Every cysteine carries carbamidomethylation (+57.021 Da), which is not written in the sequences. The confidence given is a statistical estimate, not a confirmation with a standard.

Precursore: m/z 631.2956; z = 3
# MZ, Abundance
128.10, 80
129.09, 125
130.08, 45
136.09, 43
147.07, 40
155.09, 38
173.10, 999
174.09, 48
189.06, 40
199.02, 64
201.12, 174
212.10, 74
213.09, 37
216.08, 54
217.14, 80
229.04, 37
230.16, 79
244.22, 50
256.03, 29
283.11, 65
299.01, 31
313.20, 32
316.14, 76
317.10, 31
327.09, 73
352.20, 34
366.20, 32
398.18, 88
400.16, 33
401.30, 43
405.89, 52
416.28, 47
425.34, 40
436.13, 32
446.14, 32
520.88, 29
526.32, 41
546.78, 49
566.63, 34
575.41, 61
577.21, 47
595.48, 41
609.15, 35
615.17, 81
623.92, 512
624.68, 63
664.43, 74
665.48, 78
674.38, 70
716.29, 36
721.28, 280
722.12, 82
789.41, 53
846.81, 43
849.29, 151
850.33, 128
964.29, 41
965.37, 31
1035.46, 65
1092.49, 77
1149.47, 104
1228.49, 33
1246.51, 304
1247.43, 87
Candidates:
1. SIDTQTPGGADKGSNNSSR (firm)
Modifications: none; Molecular formula: C73H122N26O33; Theoretical neutral mass: 1890.8668 Da; Share of listed intensity explained: 59%; Cleavages seen: 11 of 18; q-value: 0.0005; Measured neutral mass: 1890.865 Da; Order not fixed by the main ion series: S1-I2, T4-Q5, A10-D11, N15-R19
Peak annotations: a2 = 173.10 | b2 = 201.12 | y2-H2O = 244.22 | b3 = 316.14 | y8^2 = 425.34 | y4-NH3 = 446.14 | y11^2 = 546.78 | y12^2 = 575.41 | y5 = 577.21 | y13^2 = 623.92 | y6 = 664.43 | y14^2 = 674.38 | y7 = 721.28 | y7 13C = 722.12 | y8 = 849.29 | y10 = 1035.46 | y11 = 1092.49 | y12 = 1149.47 | y13 = 1246.51 | y13 13C = 1247.43

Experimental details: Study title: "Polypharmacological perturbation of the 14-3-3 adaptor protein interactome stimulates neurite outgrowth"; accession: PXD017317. The sample analysed here came from Rattus norvegicus. The sample: material: cortical neuron lysate; time: 7 days in vitro; extract: GST-14-3-3 epsilon pull-down. Protein cleavage by trypsin. Spectra from Orbitrap Fusion. The fragment scans are low resolution (about ±0.5 m/z).